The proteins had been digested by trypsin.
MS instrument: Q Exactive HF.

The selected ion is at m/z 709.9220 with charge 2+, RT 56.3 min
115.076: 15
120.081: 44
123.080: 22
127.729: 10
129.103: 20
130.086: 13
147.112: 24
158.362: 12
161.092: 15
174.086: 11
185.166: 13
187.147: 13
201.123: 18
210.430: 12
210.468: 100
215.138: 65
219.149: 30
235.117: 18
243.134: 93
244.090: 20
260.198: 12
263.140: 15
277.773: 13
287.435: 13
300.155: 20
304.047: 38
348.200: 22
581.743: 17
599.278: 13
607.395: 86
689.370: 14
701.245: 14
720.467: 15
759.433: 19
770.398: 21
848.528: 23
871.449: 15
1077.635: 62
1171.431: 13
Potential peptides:
  ELVTQQLPHLLK 99%
Modifications: none | Chemical formula: C65H111N17O18 | Calculated monoisotopic mass: 1417.8293 Da | Backbone bonds with an ion: 7 of 11 | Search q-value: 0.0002 | Observed mass: 1417.829 Da | Stretches of unproven order: E1-L2, T4-Q5, P8-L10
Matched peaks:
115.076: 15 = ?
120.081: 44 = ?
123.080: 22 = ?
127.729: 10 = ?
129.103: 20 = y1-H2O
130.086: 13 = y1-NH3
147.112: 24 = y1
158.362: 12 = ?
161.092: 15 = ?
174.086: 11 = ?
185.166: 13 = ?
187.147: 13 = ?
201.123: 18 = ?
210.430: 12 = ?
210.468: 100 = ?
215.138: 65 = a2
219.149: 30 = ?
235.117: 18 = ?
243.134: 93 = b2
244.090: 20 = ?
260.198: 12 = y2
263.140: 15 = ?
277.773: 13 = ?
287.435: 13 = ?
300.155: 20 = ?
304.047: 38 = ?
348.200: 22 = LPH internal
581.743: 17 = ?
599.278: 13 = ?
607.395: 86 = y5
689.370: 14 = ?
701.245: 14 = ?
720.467: 15 = y6
759.433: 19 = ?
770.398: 21 = ?
848.528: 23 = y7
871.449: 15 = ?
1077.635: 62 = y9
1171.431: 13 = ?